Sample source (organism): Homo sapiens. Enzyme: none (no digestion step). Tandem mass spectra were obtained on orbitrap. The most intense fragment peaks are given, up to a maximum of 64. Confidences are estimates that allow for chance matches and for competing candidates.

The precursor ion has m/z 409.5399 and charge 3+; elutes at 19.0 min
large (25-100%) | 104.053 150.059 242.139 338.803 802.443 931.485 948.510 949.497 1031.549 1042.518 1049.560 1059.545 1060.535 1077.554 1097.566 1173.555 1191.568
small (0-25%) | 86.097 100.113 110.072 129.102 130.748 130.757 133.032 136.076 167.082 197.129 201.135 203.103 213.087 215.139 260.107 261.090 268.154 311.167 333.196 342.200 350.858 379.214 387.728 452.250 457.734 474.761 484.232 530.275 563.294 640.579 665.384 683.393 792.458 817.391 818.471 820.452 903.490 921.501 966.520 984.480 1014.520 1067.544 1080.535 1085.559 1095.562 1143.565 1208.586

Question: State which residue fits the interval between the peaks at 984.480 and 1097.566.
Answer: Observed difference: 113.086. Matching residue: leucine or isoleucine (L/I). Residue mass: 113.084.

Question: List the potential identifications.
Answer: ELQRRHEQM, almost certain

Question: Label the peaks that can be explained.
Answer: imm(L/I) 86.097; imm(M) 104.053; imm(H) 110.072; y1 150.059; a2 215.139; y2-H2O 260.107; y2-NH3 261.090; b5-H2O++ 333.196; b5++ 342.200; y7-NH3++ 484.232; b8-H2O++ 530.275; b5-H2O 665.384; b5 683.393; a6 792.458; b6-H2O 802.443; b6 820.452; a7 921.501; b7-H2O 931.485; b7 949.497; y7 984.480; a8 1049.560; b8-H2O 1059.545; b8-NH3 1060.535; b8 1077.554; y8-NH3 1080.535; y8 1097.566

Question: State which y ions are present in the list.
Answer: y1, y7 and y8.

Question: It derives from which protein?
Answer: Septin-7 (SEPTIN7, Q16181), residues 378 to 386.